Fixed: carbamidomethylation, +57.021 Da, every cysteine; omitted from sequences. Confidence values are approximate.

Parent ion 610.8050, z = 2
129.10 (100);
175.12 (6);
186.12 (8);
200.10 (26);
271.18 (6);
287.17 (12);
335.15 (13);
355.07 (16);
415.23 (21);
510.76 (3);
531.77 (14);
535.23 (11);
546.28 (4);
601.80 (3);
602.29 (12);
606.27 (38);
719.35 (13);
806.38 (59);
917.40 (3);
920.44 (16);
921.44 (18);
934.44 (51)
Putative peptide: TGKQSIAAECR, probability 99%
PTMs: only the fixed ones; Theoretical neutral mass: 1219.5979 Da; Protein: PhoH family protein (PP_1291, Q88NC1); Residues: 53-63; Measured neutral mass: 1219.595 Da
Ion assignments:
* 806.38 = y7
* 934.44 = y8
* 606.27 = y5
* 415.23 = b4
* 531.77 = y9²⁺
* 335.15 = y2
* 719.35 = y6
* 287.17 = b3
* 602.29 = precursor-NH3²⁺
* 535.23 = y4
* 186.12 = internal GK
* 175.12 = y1
* 917.40 = y8-NH3
* 601.80 = precursor-H2O²⁺

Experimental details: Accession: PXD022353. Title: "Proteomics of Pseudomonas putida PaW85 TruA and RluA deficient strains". The origin of the sample is Pseudomonas putida KT2440. Sample conditions: strain: PaW85 (KT2440 isogenic); material: whole cells; genotype: rluA deletion; medium: M9 glucose + casamino acids; time: mid-log phase. The protease used was trypsin. Spectra were acquired on LTQ Orbitrap XL.